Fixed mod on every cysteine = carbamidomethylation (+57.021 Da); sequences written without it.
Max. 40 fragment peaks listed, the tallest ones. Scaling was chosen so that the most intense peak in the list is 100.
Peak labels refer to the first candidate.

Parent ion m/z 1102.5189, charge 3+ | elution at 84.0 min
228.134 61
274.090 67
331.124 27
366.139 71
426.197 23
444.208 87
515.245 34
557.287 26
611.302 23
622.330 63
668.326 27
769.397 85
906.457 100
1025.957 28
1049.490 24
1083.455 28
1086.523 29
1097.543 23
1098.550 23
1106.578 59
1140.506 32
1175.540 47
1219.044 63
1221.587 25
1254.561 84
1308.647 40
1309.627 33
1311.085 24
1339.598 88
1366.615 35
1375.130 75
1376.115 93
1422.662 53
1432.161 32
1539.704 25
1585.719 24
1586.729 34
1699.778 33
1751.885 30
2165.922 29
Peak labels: y5 = 622.330; y6 = 769.397; y7 = 906.457; y9 = 1106.578; y10 = 1221.587; y10++ = 611.302; y11 = 1308.647; y12 = 1422.662; y13 = 1585.719; y14 = 1699.778; y17++ = 1025.957; y18 = 2165.922; y18++ = 1083.455; y20++ = 1175.540; y21++ = 1219.044; y22++ = 1254.561; y23++ = 1311.085; y24++ = 1339.598; y25++ = 1375.130; y28++ = 1539.704; b2 = 228.134; b4 = 444.208; b5 = 557.287; y25-NH3++ = 1366.615; b4-H2O = 426.197; b7-NH3 = 668.326; int NTD = 331.124; y13 13C = 1586.729
Top hit: LNTDIAGLASAIDM[+31.9898]STNYNSDSLHFSNVFR
Probability: 0.85
Modifications: dioxidation on M14; Molecular formula: C141H217N39O51S; Bonds covered: 19 of 29; Source protein: Apolipoprotein B-100 (APOB, P04114); Location: 1868-1897; Organism: Homo sapiens; Order taken from the database: L1-N2, T3-D4, A11-I12, M14-T16, S22-L23, S26-R30

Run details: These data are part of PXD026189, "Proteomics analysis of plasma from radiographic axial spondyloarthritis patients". Sample origin: Homo sapiens. Conditions of this sample: material: depleted plasma; time: baseline; treatment: none (pre-treatment); clinical group: axial spondyloarthritis, responder. The digesting enzyme was trypsin. Spectrometer: Q Exactive HF.